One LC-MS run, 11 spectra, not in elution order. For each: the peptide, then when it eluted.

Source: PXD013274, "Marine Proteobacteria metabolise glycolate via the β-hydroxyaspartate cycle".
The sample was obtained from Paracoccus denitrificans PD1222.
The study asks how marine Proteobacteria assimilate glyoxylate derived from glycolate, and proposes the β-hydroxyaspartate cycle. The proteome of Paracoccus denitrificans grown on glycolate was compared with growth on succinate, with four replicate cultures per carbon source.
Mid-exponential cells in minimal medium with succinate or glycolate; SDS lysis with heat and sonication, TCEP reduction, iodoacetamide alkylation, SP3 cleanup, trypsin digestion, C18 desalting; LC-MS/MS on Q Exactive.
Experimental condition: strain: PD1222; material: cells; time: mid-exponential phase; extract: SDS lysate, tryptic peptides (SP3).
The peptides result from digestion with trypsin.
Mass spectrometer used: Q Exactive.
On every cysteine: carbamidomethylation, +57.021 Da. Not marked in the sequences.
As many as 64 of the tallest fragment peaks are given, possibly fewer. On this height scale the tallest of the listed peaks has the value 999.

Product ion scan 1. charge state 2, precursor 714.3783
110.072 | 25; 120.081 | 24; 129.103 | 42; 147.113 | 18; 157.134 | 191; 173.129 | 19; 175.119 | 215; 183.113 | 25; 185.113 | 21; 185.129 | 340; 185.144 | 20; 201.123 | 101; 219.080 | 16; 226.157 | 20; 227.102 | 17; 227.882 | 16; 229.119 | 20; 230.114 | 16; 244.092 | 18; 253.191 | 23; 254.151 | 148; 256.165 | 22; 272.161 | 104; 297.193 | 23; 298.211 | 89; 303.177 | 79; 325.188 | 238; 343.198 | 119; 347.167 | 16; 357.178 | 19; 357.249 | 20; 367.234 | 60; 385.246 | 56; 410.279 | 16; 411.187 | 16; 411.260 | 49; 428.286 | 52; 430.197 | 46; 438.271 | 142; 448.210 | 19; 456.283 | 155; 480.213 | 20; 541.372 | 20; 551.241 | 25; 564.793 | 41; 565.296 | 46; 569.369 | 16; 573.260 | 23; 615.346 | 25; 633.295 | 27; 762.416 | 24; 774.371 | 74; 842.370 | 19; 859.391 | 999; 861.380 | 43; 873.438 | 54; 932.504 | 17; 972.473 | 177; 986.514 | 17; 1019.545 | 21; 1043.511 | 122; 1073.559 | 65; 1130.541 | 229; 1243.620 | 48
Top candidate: ALLSALPENATGDR
Confidence: 0.99
Competing matches: none found
Assignments:
157.134	a2
173.129	LS-CO internal
175.119	y1
183.113	LS-H2O internal
185.129	b2
201.123	LS internal
227.102	PE internal
230.114	ATG internal
244.092	EN internal
254.151	LSA-H2O internal
272.161	LSA internal
298.211	b3
347.167	y3
357.249	a4
367.234	b4-H2O
385.246	b4
428.286	a5
430.197	y8++
438.271	b5-H2O
448.210	y4
456.283	b5
541.372	a6
569.369	b6
633.295	y6
842.370	y8-NH3
859.391	y8
972.473	y9
1043.511	y10
1130.541	y11
1243.620	y12
Elution time: 61.2 minutes

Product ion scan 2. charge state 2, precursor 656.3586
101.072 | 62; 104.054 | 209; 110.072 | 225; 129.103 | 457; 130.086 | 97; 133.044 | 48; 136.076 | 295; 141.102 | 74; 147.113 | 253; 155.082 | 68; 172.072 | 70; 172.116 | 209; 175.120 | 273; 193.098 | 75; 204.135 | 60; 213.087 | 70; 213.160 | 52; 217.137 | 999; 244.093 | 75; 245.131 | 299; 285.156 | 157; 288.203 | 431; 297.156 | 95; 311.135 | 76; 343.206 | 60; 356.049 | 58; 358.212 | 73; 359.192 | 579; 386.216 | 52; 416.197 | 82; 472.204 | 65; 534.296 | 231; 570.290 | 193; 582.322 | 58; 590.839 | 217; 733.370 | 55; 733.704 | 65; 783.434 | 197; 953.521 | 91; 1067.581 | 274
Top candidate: MLGNLKPQAPDK
Confidence: 0.99
Competing matches: none found
Assignments:
101.072	immonium Q
104.054	immonium M
129.103	y1-H2O
130.086	y1-NH3
147.113	y1
172.072	GN internal
213.087	PD internal
217.137	a2
245.131	b2
285.156	LGN internal
297.156	PQA internal
359.192	y3
416.197	b4
534.296	y10++
582.322	y11-NH3++
590.839	y11++
783.434	y7
953.521	b9
1067.581	y10
Elution time: 31.2 minutes

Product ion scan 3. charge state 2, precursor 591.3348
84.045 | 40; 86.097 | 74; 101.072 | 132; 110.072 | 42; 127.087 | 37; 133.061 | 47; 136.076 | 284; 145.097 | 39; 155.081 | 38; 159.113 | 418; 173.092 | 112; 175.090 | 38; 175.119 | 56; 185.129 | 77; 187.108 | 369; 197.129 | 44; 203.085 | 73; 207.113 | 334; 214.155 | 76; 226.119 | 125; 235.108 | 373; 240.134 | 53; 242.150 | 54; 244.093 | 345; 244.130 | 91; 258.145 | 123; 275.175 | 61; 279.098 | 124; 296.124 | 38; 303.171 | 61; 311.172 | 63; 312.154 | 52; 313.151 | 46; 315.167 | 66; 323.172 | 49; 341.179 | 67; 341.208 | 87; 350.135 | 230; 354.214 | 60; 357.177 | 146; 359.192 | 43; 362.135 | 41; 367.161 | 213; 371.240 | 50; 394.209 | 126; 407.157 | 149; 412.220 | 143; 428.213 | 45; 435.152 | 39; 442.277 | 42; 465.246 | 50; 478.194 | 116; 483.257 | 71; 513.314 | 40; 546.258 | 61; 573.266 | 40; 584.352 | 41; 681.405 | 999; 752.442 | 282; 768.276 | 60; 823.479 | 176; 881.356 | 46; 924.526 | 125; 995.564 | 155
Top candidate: SVATAAPAAAPVR
Confidence: 0.99
Competing matches: none found
Assignments:
145.097	AT-CO internal
155.081	AT-H2O internal
159.113	a2
173.092	AT internal
175.119	y1
187.108	b2
197.129	PV internal
226.119	ATA-H2O internal
240.134	b3-H2O
244.130	ATA internal
258.145	b3
311.172	AAPA internal
315.167	ATAA internal
341.179	b4-H2O
341.208	y7++
354.214	y3-NH3
359.192	b4
371.240	y3
412.220	b5-H2O
442.277	y4
483.257	b6-H2O
513.314	y5
584.352	y6
681.405	y7
752.442	y8
823.479	y9
924.526	y10
995.564	y11
Elution time: 27.1 minutes

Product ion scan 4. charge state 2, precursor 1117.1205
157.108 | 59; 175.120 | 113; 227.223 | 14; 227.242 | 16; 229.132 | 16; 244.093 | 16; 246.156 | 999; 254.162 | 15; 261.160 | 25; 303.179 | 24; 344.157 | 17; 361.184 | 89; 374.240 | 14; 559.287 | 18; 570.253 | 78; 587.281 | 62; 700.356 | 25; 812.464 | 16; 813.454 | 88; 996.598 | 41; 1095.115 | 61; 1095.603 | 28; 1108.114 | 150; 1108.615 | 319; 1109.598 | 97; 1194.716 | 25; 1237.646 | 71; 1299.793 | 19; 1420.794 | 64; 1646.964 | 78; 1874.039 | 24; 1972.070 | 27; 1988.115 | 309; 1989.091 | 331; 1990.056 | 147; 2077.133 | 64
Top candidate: RPIIFALANPTPEILPEDAR
Confidence: 0.99
Competing matches: none found
Assignments:
157.108	y1-H2O
175.120	y1
229.132	y2-NH3
246.156	y2
254.162	b2
261.160	IF internal
344.157	y3-NH3
361.184	y3
570.253	y5-NH3
587.281	y5
700.356	y6
813.454	y7
996.598	b9
1108.114	p-H2O++
1108.615	p-NH3++
1194.716	b11
1237.646	y11
1420.794	b13
1646.964	b15
1988.115	b18
2077.133	y19
Elution time: 101.9 minutes

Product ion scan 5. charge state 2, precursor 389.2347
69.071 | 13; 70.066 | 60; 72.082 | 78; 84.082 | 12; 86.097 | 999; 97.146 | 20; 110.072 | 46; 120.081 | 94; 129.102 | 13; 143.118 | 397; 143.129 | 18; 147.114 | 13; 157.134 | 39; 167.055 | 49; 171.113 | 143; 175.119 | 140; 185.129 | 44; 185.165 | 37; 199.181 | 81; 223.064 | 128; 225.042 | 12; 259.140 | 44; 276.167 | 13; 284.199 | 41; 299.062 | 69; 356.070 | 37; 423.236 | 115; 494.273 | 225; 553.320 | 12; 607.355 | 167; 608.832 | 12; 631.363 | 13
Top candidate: GLLAFTR
Confidence: 0.99
Competing matches: none found
Assignments:
86.097	immonium L/I
120.081	immonium F
143.118	a2
157.134	LA-CO internal
171.113	b2
175.119	y1
185.129	LA internal
259.140	y2-NH3
276.167	y2
284.199	b3
423.236	y3
494.273	y4
607.355	y5
Elution time: 60.7 minutes

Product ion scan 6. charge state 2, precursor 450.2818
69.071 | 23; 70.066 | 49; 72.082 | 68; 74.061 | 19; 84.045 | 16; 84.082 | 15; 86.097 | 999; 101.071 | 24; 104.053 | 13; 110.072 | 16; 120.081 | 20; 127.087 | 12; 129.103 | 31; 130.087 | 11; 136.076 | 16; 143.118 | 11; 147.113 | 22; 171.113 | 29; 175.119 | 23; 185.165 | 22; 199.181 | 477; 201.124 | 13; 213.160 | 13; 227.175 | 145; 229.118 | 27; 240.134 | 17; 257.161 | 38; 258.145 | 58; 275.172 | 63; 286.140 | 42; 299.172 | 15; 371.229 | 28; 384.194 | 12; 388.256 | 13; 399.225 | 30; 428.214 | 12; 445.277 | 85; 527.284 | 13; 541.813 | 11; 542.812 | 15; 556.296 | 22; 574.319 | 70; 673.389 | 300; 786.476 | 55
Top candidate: IIVEGLQK
Confidence: 0.99
Competing matches: none found
Assignments:
72.082	immonium V
84.045	immonium E-H2O
84.082	immonium K-NH3
86.097	immonium L/I
101.071	immonium Q
129.103	y1-H2O
130.087	y1-NH3
143.118	GL-CO internal
147.113	y1
171.113	GL internal
185.165	IV-CO internal
199.181	a2
201.124	VE-CO internal
213.160	IV internal
227.175	b2
229.118	VE internal
257.161	y2-H2O
258.145	y2-NH3
275.172	y2
286.140	VEG internal
299.172	GLQ internal
371.229	y3-NH3
388.256	y3
399.225	IVEG internal
428.214	EGLQ internal
445.277	y4
574.319	y5
673.389	y6
786.476	y7
Elution time: 39.5 minutes

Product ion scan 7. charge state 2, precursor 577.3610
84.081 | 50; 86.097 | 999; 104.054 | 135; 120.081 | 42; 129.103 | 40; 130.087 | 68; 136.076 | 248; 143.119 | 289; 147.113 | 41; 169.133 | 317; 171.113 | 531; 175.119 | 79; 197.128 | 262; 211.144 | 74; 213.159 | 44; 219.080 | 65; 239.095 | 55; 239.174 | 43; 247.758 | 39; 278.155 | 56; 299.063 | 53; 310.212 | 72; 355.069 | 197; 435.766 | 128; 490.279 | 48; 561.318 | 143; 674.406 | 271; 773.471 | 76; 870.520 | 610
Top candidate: AVLPVLAALMR
Confidence: 0.99
Competing matches: none found
Assignments:
86.097	immonium L/I
104.054	immonium M
143.119	a2
169.133	PV-CO internal
171.113	b2
175.119	y1
197.128	PV internal
211.144	LP internal
213.159	VL internal
310.212	VLP internal
435.766	y8++
490.279	y4
561.318	y5
674.406	y6
773.471	y7
870.520	y8
Elution time: 128.0 minutes

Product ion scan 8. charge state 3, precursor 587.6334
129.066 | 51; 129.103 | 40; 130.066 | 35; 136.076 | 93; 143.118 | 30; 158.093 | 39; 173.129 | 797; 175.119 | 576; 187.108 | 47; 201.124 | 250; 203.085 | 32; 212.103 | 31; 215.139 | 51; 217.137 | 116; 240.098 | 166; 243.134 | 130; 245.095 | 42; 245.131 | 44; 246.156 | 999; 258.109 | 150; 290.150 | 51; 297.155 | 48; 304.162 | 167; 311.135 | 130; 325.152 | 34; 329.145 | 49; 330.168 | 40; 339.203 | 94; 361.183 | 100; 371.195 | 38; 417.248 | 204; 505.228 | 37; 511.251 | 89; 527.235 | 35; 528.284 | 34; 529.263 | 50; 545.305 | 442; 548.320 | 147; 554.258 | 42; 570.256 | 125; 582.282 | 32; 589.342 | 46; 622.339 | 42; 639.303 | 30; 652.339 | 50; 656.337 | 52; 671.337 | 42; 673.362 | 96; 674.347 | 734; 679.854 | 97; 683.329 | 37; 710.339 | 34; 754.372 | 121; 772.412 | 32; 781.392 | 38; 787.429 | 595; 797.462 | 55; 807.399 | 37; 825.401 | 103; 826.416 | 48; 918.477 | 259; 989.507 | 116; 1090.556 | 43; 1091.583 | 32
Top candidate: SIEQAAATAMLEQIER
Confidence: 0.99
Competing matches: none found
Assignments:
158.093	y1-NH3
173.129	a2
175.119	y1
201.124	b2
203.085	AM internal
215.139	IE-CO internal
217.137	ML-CO internal
240.098	EQ-H2O internal
243.134	IE internal
245.131	ML internal
258.109	EQ internal
304.162	y2
311.135	EQA-H2O internal
329.145	EQA internal
330.168	b3
371.195	IEQ internal
417.248	y3
511.251	b5-H2O
528.284	y4-NH3
529.263	b5
545.305	y4
652.339	y12++
656.337	y5-H2O
671.337	b7
674.347	y5
754.372	b8-H2O
787.429	y6
918.477	y7
989.507	y8
1090.556	y9
Elution time: 101.8 minutes

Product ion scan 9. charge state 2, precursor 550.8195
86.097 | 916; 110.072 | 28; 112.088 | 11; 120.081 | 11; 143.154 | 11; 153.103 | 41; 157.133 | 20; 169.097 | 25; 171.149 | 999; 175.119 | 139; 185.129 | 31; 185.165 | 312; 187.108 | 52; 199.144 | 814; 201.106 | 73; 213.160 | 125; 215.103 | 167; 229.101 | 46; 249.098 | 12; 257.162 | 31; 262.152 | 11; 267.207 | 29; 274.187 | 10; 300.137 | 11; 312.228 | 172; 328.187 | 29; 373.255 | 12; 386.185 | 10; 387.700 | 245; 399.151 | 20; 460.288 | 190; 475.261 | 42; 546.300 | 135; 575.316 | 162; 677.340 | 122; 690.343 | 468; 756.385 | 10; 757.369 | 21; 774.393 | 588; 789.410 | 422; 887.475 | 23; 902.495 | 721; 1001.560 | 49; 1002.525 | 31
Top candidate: VVLVDDSVVR
Confidence: 0.99
Competing matches: none found
Assignments:
86.097	immonium L/I
112.088	immonium R-NH3
169.097	SV-H2O internal
171.149	a2
175.119	y1
185.165	VL-CO internal
187.108	SV internal
199.144	b2
213.160	VL internal
257.162	y2-NH3
274.187	y2
312.228	b3
373.255	y3
460.288	y4
575.316	y5
690.343	y6
789.410	y7
902.495	y8
1001.560	y9
Further peaks fit a co-eluting peptide: VDIPMANVSR (2+), giving b2 215.103, y2 262.152, b3 328.187, y4 475.261, y5 546.300, y6 677.340, y7 774.393, y8 887.475
Elution time: 52.3 minutes

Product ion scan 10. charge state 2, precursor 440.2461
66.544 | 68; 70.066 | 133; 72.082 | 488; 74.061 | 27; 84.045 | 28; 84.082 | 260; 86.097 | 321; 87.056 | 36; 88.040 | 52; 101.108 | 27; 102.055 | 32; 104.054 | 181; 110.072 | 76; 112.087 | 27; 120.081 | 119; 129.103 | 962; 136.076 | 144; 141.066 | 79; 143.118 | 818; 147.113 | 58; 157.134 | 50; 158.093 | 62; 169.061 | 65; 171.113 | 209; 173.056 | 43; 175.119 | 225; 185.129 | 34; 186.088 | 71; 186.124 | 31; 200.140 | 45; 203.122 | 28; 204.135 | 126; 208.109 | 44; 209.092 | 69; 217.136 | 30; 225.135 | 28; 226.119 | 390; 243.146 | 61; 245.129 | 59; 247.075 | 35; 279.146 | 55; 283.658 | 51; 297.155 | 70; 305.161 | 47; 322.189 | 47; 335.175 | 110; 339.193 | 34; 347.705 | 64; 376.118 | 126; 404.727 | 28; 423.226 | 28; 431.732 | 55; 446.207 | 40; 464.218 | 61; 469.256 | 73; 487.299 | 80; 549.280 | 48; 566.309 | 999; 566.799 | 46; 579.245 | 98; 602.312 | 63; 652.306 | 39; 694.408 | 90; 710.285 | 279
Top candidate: ANKPFFR
Confidence: 0.99
Competing matches: none found
Assignments:
70.066	immonium P
84.082	immonium K-NH3
87.056	immonium N
101.108	immonium K
112.087	immonium R-NH3
120.081	immonium F
158.093	a2
169.061	b2-NH3
175.119	y1
186.088	b2
283.658	y4++
297.155	b3-NH3
305.161	y2-NH3
322.189	y2
339.193	y5-NH3++
347.705	y5++
404.727	y6++
431.732	p-NH3++
469.256	y3
549.280	y4-NH3
566.309	y4
694.408	y5
Further peaks fit a co-eluting peptide: AVMDEMGK (2+), giving y1 147.113, b2 171.113, y2 204.135, y3 335.175, y4 464.218, y5 579.245, y6 710.285
Elution time: 22.2 minutes

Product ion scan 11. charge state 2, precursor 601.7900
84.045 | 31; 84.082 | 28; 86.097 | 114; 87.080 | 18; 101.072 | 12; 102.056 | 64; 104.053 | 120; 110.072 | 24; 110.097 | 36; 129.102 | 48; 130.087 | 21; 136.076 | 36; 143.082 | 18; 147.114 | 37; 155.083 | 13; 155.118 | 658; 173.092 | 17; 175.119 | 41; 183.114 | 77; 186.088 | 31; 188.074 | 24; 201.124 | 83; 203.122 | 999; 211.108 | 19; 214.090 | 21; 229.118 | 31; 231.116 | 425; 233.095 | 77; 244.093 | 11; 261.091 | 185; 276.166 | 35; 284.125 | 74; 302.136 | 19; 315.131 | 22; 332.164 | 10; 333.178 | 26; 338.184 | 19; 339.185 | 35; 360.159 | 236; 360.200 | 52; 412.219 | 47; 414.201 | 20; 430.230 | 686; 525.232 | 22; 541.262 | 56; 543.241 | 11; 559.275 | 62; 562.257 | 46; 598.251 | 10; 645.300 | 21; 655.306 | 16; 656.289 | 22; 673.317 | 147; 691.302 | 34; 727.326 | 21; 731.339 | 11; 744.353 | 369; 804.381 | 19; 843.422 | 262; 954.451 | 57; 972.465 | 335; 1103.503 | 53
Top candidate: VMEVANEPGEK
Confidence: 0.99
Competing matches: none found
Assignments:
84.045	immonium E-H2O
84.082	immonium K-NH3
102.056	immonium E
104.053	immonium M
129.102	y1-H2O
130.087	y1-NH3
147.114	y1
155.083	PG internal
186.088	AN internal
201.124	EV-CO internal
203.122	a2
211.108	EV-H2O internal
229.118	EV internal
231.116	b2
233.095	ME-CO internal
244.093	NE internal
261.091	ME internal
284.125	EPG internal
315.131	ANE internal
332.164	a3
333.178	y3
360.159	b3
412.219	y4-H2O
414.201	EVAN internal
430.230	y4
541.262	y5-H2O
559.275	y5
655.306	y6-H2O
656.289	y6-NH3
673.317	y6
727.326	y7-NH3
744.353	y7
843.422	y8
954.451	y9-H2O
972.465	y9
1103.503	y10
Elution time: 22.1 minutes